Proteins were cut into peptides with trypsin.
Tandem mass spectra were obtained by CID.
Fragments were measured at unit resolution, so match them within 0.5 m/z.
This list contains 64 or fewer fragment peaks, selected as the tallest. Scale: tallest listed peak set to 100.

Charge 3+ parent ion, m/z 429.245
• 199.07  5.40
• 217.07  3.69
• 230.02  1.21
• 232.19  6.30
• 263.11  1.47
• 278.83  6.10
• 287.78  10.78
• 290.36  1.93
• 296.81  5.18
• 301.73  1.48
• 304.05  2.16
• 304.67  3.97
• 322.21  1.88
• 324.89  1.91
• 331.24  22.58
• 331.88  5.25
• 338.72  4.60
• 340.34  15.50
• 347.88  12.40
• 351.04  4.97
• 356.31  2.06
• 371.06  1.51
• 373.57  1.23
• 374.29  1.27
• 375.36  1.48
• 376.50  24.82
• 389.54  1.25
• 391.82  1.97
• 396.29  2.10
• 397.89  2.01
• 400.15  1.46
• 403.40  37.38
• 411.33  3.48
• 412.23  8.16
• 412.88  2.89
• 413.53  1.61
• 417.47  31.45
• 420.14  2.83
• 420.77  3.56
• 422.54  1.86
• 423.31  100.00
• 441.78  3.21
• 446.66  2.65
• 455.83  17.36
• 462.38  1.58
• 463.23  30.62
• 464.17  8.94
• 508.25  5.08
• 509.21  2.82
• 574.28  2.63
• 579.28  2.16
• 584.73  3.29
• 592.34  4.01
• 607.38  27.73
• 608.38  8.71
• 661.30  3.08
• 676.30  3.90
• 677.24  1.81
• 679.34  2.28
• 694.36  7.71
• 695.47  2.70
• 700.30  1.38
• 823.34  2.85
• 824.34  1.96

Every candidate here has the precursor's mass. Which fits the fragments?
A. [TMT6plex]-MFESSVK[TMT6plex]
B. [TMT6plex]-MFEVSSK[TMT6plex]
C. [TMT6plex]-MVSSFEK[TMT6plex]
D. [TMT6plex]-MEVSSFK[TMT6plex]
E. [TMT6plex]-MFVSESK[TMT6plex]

E ([TMT6plex]-MFVSESK[TMT6plex]). Matched b and y ions by option: 5 for A, 7 for B, 3 for C, 3 for D and 12 for E.

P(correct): 0.99
Labelled peaks: y2++ = 232.19; y3 = 592.34; y4 = 679.34; y4++ = 340.34; b2 = 508.25; b3 = 607.38; b4 = 694.36; b4++ = 347.88; b5 = 823.34; b5++ = 412.23; b6++ = 455.83; y3-H2O = 574.28; y4-H2O++ = 331.24; b4-H2O++ = 338.72; b5-H2O++ = 403.40; a3 = 579.28; y2 or y6++ = 463.23; p-H2O+++ = 423.31; b3 M+1 = 608.38; b4 M+1 = 695.47; b5 M+1 = 824.34